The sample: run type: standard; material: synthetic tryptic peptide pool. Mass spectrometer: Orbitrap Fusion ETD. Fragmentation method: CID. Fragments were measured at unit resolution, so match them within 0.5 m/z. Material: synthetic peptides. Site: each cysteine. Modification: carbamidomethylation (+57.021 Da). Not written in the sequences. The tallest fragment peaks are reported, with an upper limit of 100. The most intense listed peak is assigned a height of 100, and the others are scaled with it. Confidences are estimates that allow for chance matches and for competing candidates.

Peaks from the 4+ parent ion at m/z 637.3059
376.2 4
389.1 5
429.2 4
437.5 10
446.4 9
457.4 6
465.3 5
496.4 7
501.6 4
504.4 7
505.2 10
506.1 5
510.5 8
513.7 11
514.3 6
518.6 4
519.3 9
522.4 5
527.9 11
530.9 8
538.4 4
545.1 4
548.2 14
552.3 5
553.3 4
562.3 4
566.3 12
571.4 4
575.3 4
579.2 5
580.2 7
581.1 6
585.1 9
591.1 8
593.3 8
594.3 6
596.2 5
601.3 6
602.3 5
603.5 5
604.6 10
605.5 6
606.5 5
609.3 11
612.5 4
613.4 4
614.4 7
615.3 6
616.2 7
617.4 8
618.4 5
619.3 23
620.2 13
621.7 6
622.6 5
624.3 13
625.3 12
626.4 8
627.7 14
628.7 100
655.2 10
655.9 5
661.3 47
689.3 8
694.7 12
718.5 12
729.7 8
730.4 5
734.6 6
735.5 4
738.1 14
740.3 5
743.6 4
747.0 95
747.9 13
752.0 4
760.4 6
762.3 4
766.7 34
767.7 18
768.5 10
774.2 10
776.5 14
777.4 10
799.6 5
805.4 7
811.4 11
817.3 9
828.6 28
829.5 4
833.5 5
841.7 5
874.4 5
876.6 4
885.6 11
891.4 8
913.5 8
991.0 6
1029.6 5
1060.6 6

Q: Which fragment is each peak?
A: 376.2 -> y(3)+, 446.4 -> b(8)++, 465.3 -> b(4)+, 527.9 -> b(9)++, 530.9 -> y(9)++, 548.2 -> b(5)-H2O+, 566.3 -> b(5)+, 628.7 -> y(16)+++, 661.3 -> y(11)++ or y(17)+++, 689.3 -> y(6)+, 718.5 -> y(12)++, 747.0 -> y(13)++, 774.2 -> y(20)+++, 776.5 -> y(7)+, 817.3 -> b(14)++ or y(21)+++, 828.6 -> y(14)++, 885.6 -> y(15)++, 891.4 -> b(8)+, 913.5 -> y(8)+, 1060.6 -> y(9)+

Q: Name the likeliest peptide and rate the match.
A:
- PETHTPNNYGNNFFHSSLLTQK	99%

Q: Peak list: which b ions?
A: b4, b5, b8 and b9.

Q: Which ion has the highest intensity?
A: The peak at m/z 628.7 is assigned to y(16)+++, which represents the last 16 residues (NNYGNNFFHSSLLTQK), charge 3+.

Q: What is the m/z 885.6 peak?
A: That's y(15)++ at m/z 885.6, in other words the last 15 residues (NYGNNFFHSSLLTQK), charge 2+.

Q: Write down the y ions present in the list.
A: y3, y6, y7, y8, y9, y12, y13, y14, y15, y16 and y20.